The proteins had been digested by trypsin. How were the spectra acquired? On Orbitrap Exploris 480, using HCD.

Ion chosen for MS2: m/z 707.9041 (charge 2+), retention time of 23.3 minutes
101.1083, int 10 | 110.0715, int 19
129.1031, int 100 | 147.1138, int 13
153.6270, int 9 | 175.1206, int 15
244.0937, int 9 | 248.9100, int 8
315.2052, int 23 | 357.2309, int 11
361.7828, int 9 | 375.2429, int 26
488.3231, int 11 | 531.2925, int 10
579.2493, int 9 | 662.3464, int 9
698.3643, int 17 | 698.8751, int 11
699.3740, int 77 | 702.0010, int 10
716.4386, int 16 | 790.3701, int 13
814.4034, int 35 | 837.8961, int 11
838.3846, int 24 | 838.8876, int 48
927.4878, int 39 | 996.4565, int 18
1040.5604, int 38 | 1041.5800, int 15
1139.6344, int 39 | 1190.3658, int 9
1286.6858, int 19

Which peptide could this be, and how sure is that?
KFVILDPEASPAK
Confidence: secure, 99%
Other candidates: none in contention

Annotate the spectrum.
101.1083  a1+
129.1031  y1-H2O+
147.1138  y1+
315.2052  y3+
357.2309  b3-H2O+
375.2429  b3+
488.3231  b4+
699.3740  y7+
716.4386  b6+
814.4034  y8+
927.4878  y9+
1040.5604  y10+
1139.6344  y11+
1286.6858  y12+